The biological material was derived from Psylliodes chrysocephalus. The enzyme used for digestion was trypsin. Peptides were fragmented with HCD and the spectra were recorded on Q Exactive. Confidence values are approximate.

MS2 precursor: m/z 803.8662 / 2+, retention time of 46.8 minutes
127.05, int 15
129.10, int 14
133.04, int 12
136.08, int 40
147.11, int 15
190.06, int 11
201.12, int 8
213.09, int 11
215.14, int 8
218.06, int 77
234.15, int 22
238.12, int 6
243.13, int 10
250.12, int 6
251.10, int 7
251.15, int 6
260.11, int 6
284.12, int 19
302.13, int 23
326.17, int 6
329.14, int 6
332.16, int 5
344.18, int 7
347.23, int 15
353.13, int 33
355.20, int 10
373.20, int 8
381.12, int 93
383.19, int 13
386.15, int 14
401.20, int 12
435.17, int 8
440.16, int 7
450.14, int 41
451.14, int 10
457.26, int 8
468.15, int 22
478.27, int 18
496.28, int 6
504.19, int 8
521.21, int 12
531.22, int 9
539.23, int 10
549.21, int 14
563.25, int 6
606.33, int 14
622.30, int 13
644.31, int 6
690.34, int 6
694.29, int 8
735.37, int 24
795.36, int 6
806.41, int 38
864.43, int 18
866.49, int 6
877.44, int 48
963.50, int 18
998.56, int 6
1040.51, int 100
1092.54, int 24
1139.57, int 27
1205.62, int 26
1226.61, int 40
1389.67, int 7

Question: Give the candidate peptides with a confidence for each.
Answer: C(cam)GYSVYAAEQMISK
Estimated confidence: secure

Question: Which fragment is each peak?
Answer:
| m/z | ion |
|---|---|
| 129.10 | y1-H2O |
| 133.04 | a1 |
| 136.08 | immonium Y |
| 147.11 | y1 |
| 190.06 | a2 |
| 201.12 | internal IS |
| 218.06 | b2 |
| 234.15 | y2 |
| 251.10 | internal YS |
| 260.11 | internal QM |
| 347.23 | y3 |
| 353.13 | a3 |
| 381.12 | b3 |
| 440.16 | a4 |
| 450.14 | b4-H2O |
| 468.15 | b4 |
| 478.27 | y4 |
| 549.21 | b5-H2O |
| 606.33 | y5 |
| 735.37 | y6 |
| 806.41 | y7 |
| 877.44 | y8 |
| 1040.51 | y9 |
| 1139.57 | y10 |
| 1226.61 | y11 |
| 1389.67 | y12 |

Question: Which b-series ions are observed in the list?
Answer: b2, b3 and b4.